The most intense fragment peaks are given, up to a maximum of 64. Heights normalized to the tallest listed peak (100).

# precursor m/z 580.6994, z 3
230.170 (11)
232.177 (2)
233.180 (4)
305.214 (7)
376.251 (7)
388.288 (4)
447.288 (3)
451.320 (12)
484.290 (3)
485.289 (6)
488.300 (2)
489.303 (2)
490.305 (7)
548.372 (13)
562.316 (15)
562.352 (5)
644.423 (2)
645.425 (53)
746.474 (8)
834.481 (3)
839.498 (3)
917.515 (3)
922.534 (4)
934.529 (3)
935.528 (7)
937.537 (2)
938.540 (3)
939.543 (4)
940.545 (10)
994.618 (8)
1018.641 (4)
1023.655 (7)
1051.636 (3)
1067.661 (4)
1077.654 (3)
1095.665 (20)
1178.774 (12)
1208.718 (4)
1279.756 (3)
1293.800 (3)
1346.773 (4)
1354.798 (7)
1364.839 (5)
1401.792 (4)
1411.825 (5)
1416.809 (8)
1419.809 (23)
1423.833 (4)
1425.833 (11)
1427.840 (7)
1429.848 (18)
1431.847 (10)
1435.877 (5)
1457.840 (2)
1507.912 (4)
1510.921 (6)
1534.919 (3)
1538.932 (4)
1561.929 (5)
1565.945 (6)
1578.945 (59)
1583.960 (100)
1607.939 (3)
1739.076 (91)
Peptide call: [TMTpro]-AAN[Deamidated]K[TMTpro]TPPK[TMTpro], near certain
Modifications: a TMTpro tag on the N-terminus, deamidation on N3, a TMTpro tag on K4 and a TMTpro tag on K8 | Chemical formula: C60[13C]21H137N13[15N]6O21 | Monoisotopic mass: 1739.0763 Da | Bonds covered: 7 of 7 | From protein: Tubulin polymerization-promoting protein (Tppp, D3ZQL7) | Residues: 11-18 | Measured neutral mass: 1739.076 Da | Order not shown by the fragments: none
Fragment assignments: {"305.214": "cleaved tag", "376.251": "b1", "447.288": "b2", "451.320": "y1", "489.303": "b4-NH3 2+", "548.372": "y2", "562.316": "b3", "645.425": "y3", "746.474": "y4", "994.618": "b4", "1077.654": "b5-H2O", "1095.665": "b5", "1178.774": "y5", "1293.800": "y6", "1364.839": "y7"}

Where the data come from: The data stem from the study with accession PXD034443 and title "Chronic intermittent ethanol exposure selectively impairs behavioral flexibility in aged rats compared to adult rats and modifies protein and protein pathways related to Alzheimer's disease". The biological source of the sample is Rattus norvegicus. Experimental condition: material: hippocampus; time: young adult (8 weeks old at start); tmt mix: ethanol gavage and water gavage rats; fraction: 10. Proteins were cut into peptides with trypsin. Instrument = Q Exactive HF.